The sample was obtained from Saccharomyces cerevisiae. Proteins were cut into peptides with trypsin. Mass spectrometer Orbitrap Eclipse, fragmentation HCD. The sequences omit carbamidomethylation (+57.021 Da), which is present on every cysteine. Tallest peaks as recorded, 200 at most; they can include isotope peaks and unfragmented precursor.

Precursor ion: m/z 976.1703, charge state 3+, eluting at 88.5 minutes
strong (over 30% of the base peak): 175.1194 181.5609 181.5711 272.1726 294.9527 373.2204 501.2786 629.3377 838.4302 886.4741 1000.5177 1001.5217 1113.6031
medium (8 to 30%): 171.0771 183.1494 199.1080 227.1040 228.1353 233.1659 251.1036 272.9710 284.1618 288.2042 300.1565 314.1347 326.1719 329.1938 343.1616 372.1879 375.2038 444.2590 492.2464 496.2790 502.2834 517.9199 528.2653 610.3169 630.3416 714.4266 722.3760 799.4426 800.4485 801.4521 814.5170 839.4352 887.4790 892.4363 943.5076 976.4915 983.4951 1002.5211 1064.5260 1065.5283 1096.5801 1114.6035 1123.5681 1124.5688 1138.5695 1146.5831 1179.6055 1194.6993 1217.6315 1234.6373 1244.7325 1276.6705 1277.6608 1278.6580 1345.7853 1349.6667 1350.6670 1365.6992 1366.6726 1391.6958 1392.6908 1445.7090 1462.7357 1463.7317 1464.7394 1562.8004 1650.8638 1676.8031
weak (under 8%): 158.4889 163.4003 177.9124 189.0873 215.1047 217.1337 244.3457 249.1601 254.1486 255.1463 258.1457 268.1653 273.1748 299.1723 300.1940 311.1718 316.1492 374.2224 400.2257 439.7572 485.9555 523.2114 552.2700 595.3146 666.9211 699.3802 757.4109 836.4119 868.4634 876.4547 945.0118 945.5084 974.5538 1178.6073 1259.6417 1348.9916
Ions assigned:
- y1 +R, 175.1194
- y2 +P, 272.1726
- y3 +T, 373.2204
- y4 +A, 444.2590
- y5 +G, 501.2786
- y6 +Q, 629.3377
- y7 +K(+42.01), 799.4426
- y7(2+), 400.2257
- y8 +S, 886.4741
- y9 +N, 1000.5177
- y10 +I, 1113.6031
- y11 +Y, 1276.6705
- y12 +D, 1391.6958
- y13 +A, 1462.7357
- b2 +ST, 189.0873
- b5 +LPE, 528.2653
- b13, 1365.6992
- y2-NH3, 255.1463
- y8-H2O, 868.4634
- y9-NH3, 983.4951
- y9-NH3(2+), 492.2464
- y10-NH3, 1096.5801
- y11-NH3, 1259.6417
- y13-NH3, 1445.7090
- b2-H2O, 171.0771
- b3-H2O, 284.1618
- b9-H2O, 892.4363
- internal-TP, 199.1080
- internal-DV, 215.1047
- internal-PE, 227.1040
- internal-LN, 228.1353
- internal-SK(+42.01), 258.1457
- internal-K(+42.01)Q, 299.1723
- internal-PDL, 326.1719
- internal-NLD, 343.1616
- internal-NSK(+42.01), 372.1879
- internal-PDLGL, 496.2790
- internal-PEPDL, 552.2700
- internal-PDLGLN, 610.3169
- y2 iso1, 273.1748
- y3 iso1, 374.2224
- y5 iso1, 502.2834
- y6 iso1, 630.3416
- y7 iso1, 800.4485
- y8 iso1, 887.4790
- y9 iso1, 1001.5217
- y9 iso2, 1002.5211
- y10 iso1, 1114.6035
- y12 iso1, 1392.6908
- y13 iso1, 1463.7317
- y13 iso2, 1464.7394
Match: STLPEPDLGLNLDVADYINSK(+42.01)QGATPR (prob. 99%)
Modifications: acetylation on K21
Elemental formula: C127H204N34O45
Precursor error: +5.8 ppm
Bonds covered: 16 of 26
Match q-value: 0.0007
Neutral mass: 2925.489 Da